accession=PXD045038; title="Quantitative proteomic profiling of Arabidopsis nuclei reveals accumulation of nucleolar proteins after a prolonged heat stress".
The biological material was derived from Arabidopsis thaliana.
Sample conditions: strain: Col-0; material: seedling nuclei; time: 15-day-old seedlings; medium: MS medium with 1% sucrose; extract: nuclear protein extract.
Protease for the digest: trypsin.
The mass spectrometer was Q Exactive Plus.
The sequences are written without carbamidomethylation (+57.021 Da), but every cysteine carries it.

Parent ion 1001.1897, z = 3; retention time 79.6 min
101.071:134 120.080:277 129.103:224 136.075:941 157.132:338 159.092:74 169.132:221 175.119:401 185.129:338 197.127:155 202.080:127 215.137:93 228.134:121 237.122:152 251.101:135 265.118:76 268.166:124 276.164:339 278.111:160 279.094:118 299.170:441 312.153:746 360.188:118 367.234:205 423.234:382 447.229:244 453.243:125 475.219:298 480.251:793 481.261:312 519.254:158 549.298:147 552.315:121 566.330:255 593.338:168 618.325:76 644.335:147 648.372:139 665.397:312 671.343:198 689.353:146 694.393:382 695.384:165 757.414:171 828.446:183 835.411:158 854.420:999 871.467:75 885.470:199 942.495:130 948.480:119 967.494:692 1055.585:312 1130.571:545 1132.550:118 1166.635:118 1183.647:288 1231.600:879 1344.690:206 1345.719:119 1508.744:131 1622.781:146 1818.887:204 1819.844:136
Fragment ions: y(1) +R (175.119); y(2) +T (276.164); y(3) +F (423.234); y(4) +G (480.251); y(5) +L (593.338); y(6) +T (694.393); y(7) +C (854.420); y(8) +L (967.494); y(9) +Y (1130.571); y(10) +T (1231.600); y(11) +I (1344.690); y(13) +DY (1622.781); y(15) +PV (1818.887); b(2) +AI (185.129); b(3) +N (299.170); b(5) +PG (453.243); b(6) +L (566.330); b(7) +V (665.397); b(8) +Y (828.446); b(9) +N (942.495); b(10) +I (1055.585); b(11) +Q (1183.647); b(6)-17 (549.298); b(7)-17 (648.372); b(11)-17 (1166.635); a(2) (157.132); internal PV-28 (169.132); internal PV (197.127); internal IT (215.137); internal IN (228.134); internal TY-28 (237.122); internal DY-28 (251.101); internal TY (265.118); internal PGL (268.166); internal YN (278.111); internal DY (279.094); internal PVD (312.153); internal PGLV (367.234); internal PVDY (475.219); internal YNIQ (519.254); internal PGLVYN (644.335); imm Q (101.071); imm F (120.080); imm Y (136.075)
Sequences that fit:
* AINPGLVYNIQPVDYITYLCTLGFTR (secure)
Molecular formula: C139H213N33O39S
Theoretical neutral mass: 3000.5419 Da
Matched intensity: 82%
Backbone bonds with an ion: 21 of 25
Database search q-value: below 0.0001
Neutral mass: 3000.547 Da
Order not shown by the fragments: A1-I2, P4-G5, P12-V13, D14-Y15